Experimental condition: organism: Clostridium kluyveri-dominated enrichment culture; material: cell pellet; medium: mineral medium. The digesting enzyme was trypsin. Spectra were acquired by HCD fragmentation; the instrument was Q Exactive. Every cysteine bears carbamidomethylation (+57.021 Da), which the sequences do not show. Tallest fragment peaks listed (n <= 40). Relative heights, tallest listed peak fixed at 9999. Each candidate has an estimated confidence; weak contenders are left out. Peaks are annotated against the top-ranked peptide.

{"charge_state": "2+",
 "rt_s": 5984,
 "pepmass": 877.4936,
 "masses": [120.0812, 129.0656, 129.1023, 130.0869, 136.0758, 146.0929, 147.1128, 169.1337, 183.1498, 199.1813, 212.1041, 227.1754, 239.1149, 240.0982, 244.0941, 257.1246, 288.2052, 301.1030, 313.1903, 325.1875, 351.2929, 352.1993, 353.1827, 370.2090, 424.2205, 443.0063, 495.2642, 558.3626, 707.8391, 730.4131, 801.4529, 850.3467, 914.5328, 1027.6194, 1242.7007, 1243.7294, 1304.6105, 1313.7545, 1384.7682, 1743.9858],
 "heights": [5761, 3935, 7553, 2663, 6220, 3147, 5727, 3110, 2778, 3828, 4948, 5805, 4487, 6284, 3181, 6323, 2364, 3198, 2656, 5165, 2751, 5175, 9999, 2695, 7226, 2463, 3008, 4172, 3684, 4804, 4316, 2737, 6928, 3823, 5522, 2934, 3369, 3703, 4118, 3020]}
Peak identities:
  147.1128 y1 +K
  558.3626 y6
  730.4131 y8 +GD
  801.4529 y9 +A
  914.5328 y10 +I
  1027.6194 y11 +I
  1242.7007 y13 +SQ
  1313.7545 y14 +A
  1384.7682 y15 +A
  257.1246 b2 +QQ
  370.2090 b3 +I
  129.1023 y1-H2O
  130.0869 y1-NH3
  239.1149 b2-H2O
  240.0982 b2-NH3
  352.1993 b3-H2O
  353.1827 b3-NH3
  424.2205 b4-NH3
  495.2642 b5-NH3
  129.0656 internal AG
  199.1813 internal II-CO
  227.1754 internal II
  244.0941 internal AGD
  313.1903 internal QIA
Interpretation: QQIAASQIIAGDLGAVAK [99%]
PTMs: none; Calculated monoisotopic mass: 1752.9734 Da; Error: -0.4 ppm; Share of listed intensity explained: 67%; Precursor neutral mass: 1752.973 Da; Residues whose order the peaks leave open: S6-Q7, G11-D12, L13-A17